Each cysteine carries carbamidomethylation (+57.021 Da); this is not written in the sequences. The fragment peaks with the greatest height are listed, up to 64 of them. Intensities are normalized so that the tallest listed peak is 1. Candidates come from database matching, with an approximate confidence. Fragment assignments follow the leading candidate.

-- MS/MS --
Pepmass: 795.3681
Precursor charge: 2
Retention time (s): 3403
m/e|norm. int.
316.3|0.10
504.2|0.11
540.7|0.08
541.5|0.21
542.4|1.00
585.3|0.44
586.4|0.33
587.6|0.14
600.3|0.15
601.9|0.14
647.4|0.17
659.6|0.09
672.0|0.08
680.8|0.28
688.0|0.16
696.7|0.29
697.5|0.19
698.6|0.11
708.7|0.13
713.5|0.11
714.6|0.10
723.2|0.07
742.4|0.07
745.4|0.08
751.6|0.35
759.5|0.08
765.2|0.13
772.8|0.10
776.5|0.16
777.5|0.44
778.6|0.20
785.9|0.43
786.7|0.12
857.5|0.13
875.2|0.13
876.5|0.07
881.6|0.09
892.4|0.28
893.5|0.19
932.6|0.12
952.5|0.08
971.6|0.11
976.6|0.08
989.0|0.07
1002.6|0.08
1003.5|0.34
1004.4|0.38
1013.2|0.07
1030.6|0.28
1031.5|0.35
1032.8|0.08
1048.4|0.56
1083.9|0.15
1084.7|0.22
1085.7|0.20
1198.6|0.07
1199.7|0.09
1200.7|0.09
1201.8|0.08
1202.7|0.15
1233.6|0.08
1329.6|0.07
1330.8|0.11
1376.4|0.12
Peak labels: y2 +YK(+6.02) (316.3), y4 +PE (542.4), y6 +TV (742.4), y7 +D (857.5), y8 +N (971.6), y9 +L (1084.7), y10 +D (1199.7), y10 2+ (600.3), y11 +M (1330.8), b9 (1048.4), b8-NH3 (932.6), b9-H2O (1030.6), b9-NH3 (1031.5), precursor-H2O 2+ (785.9)
Peptide call: VCMDLNDTVPEYK(+6.02)
Estimated confidence: near certain
Other possibilities: none in contention
Molecular formula: C61[13C]6H106N16O24S2 | Theoretical neutral mass: 1588.7209 Da | Share of listed intensity explained: 32% | Bonds covered: 8 of 12 | Stretches of unproven order: V1-C2, T8-V9, P10-E11, Y12-K13

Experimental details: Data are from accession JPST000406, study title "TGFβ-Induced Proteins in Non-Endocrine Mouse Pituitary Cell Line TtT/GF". Derived from Mus musculus. Sample details: strain: TtT/GF; material: cultured cells; silac mix: vehicle (light) and SB431542 TGFβ receptor I inhibitor (heavy); fraction: fraction 3. Proteins were digested with trypsin. For these measurements the instrument was LTQ Orbitrap. MS2 resolution: low (0.5 m/z tolerance).